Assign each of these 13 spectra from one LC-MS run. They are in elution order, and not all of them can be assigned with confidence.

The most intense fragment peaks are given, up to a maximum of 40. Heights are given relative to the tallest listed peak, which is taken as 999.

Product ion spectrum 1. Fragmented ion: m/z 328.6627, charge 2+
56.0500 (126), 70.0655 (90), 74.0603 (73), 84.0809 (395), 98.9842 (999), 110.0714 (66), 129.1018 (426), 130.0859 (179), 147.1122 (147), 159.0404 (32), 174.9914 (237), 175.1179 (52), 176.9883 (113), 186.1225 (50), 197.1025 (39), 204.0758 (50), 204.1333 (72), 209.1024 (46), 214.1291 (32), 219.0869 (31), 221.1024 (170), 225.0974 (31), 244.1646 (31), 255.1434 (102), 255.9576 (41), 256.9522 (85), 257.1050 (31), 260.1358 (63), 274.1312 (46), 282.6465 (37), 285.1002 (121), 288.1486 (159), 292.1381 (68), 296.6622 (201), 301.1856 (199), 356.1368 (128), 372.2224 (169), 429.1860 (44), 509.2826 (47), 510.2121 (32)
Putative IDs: no peptide assigned

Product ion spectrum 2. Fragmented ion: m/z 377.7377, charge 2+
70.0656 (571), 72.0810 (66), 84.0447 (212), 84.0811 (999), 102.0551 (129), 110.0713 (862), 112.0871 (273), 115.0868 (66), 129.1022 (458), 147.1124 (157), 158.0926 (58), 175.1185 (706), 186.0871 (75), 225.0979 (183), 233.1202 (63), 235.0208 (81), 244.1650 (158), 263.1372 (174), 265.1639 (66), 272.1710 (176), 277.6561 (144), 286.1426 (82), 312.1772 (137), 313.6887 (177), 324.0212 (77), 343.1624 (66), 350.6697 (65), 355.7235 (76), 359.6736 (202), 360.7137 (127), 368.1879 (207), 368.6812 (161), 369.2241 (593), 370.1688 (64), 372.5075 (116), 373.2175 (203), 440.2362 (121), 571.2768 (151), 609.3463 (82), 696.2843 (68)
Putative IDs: no peptide assigned

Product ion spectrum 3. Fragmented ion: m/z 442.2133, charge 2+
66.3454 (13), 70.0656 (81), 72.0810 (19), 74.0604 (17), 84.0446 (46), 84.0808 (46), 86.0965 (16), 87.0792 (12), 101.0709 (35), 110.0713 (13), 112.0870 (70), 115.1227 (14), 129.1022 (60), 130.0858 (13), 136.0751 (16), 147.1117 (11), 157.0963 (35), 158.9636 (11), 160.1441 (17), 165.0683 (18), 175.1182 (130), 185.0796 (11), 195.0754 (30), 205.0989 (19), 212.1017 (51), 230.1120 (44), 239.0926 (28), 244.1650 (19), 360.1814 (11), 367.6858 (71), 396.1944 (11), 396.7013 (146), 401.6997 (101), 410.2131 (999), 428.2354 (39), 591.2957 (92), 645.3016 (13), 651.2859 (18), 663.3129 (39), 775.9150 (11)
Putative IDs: not identified

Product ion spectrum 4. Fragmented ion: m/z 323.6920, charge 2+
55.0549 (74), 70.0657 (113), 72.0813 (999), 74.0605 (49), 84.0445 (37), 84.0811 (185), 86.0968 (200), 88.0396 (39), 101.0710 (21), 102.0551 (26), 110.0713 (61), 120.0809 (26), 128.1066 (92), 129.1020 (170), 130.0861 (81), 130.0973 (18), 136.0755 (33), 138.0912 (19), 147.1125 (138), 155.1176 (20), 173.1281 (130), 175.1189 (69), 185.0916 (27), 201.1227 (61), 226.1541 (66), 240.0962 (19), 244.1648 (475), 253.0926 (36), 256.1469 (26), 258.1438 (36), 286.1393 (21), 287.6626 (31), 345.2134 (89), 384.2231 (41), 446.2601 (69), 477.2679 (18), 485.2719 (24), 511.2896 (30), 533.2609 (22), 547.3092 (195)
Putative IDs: none found

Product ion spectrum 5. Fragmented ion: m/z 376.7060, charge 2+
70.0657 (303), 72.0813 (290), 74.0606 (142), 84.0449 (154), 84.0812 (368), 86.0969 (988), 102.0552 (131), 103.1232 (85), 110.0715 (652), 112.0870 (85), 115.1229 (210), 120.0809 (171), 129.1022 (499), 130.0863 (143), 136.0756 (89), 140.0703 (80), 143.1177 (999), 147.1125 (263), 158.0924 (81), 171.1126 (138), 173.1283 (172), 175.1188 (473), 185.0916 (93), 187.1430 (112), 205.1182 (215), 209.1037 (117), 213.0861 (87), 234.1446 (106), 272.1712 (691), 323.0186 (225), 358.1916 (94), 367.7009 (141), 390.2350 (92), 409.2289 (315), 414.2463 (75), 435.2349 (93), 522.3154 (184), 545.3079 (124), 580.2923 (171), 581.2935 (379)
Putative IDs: no reliable match

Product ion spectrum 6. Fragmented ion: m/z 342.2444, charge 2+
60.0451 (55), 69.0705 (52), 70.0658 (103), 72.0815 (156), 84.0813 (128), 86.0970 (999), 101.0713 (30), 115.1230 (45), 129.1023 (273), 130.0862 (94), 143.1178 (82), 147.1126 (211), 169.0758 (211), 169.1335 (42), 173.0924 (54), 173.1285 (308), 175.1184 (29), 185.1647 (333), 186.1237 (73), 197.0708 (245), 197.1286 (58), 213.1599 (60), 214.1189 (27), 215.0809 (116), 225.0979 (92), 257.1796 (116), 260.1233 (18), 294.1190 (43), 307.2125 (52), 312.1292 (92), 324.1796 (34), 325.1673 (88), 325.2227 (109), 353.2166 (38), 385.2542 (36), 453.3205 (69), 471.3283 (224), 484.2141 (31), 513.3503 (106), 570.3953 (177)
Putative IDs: no reliable match

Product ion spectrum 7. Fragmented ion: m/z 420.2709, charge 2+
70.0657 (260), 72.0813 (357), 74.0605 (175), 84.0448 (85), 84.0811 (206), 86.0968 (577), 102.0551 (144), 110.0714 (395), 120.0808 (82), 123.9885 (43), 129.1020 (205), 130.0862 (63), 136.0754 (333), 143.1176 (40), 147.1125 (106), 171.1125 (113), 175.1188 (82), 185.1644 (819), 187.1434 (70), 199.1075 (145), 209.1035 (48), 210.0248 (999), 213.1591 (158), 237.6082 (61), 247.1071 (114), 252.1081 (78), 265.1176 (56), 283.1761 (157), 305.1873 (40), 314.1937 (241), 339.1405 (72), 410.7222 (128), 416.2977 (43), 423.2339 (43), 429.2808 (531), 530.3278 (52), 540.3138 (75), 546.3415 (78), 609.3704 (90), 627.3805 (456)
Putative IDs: unidentified

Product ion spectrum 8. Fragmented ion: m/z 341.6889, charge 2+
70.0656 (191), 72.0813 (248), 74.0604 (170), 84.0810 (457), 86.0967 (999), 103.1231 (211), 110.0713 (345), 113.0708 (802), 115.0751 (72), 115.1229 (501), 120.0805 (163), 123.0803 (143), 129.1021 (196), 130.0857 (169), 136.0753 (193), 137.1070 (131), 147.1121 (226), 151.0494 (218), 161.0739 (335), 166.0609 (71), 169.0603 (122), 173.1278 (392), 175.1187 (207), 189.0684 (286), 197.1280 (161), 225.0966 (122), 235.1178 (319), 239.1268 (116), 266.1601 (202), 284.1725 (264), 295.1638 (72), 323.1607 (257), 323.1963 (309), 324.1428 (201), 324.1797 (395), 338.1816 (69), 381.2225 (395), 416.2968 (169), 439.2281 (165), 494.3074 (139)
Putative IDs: not identified

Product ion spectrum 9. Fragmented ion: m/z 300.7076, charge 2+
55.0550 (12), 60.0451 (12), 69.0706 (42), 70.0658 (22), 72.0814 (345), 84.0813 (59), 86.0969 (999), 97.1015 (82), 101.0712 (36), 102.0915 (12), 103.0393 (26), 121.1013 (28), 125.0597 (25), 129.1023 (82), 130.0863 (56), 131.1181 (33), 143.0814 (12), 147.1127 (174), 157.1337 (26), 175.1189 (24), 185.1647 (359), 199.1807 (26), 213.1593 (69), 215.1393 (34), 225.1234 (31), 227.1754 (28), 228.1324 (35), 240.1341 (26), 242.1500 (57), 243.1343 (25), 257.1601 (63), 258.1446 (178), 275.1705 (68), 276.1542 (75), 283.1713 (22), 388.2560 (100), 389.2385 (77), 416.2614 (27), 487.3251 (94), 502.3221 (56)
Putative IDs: no reliable match

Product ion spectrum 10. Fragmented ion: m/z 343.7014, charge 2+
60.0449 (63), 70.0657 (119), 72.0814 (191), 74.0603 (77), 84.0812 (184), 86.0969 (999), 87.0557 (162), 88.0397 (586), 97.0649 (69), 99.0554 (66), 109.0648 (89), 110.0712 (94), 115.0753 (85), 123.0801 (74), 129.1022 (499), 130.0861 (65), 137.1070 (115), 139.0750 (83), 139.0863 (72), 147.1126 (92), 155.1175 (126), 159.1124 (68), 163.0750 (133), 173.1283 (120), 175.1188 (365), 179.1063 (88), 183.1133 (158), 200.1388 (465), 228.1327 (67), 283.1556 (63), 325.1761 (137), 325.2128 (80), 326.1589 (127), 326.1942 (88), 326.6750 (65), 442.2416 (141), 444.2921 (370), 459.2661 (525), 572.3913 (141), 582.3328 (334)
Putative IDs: unknown

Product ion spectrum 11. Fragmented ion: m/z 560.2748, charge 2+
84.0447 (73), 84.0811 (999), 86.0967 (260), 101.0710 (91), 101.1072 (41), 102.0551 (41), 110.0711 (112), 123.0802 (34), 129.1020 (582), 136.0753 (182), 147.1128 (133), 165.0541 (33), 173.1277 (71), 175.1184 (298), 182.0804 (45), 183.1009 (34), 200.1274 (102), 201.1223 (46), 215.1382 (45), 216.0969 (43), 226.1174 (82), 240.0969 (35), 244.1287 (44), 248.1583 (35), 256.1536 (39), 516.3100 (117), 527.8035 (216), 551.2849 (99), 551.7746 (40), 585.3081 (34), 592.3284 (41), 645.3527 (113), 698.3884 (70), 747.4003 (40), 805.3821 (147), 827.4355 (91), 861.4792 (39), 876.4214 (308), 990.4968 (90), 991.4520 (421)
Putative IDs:
  KDAC[Carbamidomethyl]ELVER, 0.99
Mods: carbamidomethylation on C4
Theoretical neutral mass: 1118.5390 Da
Share of listed intensity explained: 55%
Bond coverage: 6 of 8
Fragment ions: 84.04 is imm(E-H2O); 84.08 is imm(K-NH3); 86.10 is imm(L/I); 101.11 is a1; 102.06 is imm(E); 175.12 is y1; 226.12 is b2-H2O; 244.13 is b2; 516.31 is y4; 645.35 is y5; 805.38 is y6; 876.42 is y7; 991.45 is y8

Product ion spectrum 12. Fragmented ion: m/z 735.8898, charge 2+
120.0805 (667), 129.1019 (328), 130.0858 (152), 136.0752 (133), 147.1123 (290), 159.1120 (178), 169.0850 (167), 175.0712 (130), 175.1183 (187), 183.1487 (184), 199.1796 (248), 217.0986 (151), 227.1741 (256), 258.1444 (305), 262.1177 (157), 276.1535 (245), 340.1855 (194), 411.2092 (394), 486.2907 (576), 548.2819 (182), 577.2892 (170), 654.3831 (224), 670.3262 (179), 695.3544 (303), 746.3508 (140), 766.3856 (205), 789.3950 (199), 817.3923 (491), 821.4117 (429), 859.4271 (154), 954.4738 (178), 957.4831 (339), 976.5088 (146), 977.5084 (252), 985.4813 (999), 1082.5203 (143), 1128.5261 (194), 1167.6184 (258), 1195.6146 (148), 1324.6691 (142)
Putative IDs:
  QAFHSKSAQPIEK, 0.45
Fragment ions: 120.08 is imm(F); 129.10 is y1-H2O; 130.09 is y1-NH3; 147.11 is y1; 258.14 is y2-H2O; 276.15 is y2; 340.19 is internal PIE; 486.29 is y4; 957.48 is a9; 985.48 is b9; 1082.52 is b10; 1167.62 is a11; 1195.61 is b11; 1324.67 is b12

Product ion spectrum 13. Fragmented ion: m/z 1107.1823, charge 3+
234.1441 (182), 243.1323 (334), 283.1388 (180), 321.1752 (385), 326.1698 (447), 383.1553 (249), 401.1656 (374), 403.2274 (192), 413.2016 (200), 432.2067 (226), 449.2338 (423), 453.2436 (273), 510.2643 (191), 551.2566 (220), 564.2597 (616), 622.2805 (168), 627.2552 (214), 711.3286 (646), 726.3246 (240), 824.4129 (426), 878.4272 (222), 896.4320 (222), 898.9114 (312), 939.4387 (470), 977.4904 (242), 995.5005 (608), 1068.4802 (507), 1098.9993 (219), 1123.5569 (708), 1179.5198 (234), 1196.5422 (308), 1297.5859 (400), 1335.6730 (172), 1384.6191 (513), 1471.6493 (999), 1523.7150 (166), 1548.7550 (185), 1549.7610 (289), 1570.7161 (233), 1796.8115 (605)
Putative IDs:
  ELLEEGPQVQPSSEPEVSSTQEDLFDQSSK, 0.99
Mods: none
Theoretical neutral mass: 3318.5263 Da
Share of listed intensity explained: 85%
Bond coverage: 18 of 29
Fragment ions: 234.14 is y2; 243.13 is b2; 283.14 is internal GPQ; 321.18 is y3; 326.17 is internal PEV; 401.17 is internal PSSE; 413.20 is internal PEVS; 432.21 is y4-NH3; 449.23 is y4; 453.24 is internal PQVQ; 564.26 is y5; 627.26 is internal PSSEPE; 711.33 is y6; 824.41 is y7; 878.43 is b8-H2O; 896.43 is b8; 898.91 is y16++; 939.44 is y8; 977.49 is b9-H2O; 995.50 is b9; 1068.48 is y9; 1123.56 is b10; 1179.52 is y10-NH3; 1196.54 is y10; 1297.59 is y11; 1384.62 is y12; 1471.65 is y13; 1523.72 is b14; 1570.72 is y14; 1796.81 is y16

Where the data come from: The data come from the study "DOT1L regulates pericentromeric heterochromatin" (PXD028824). Source organism: Mus musculus. Sample details: material: embryonic stem cells. The digest was prepared with trypsin. Instrument used: Q Exactive Plus.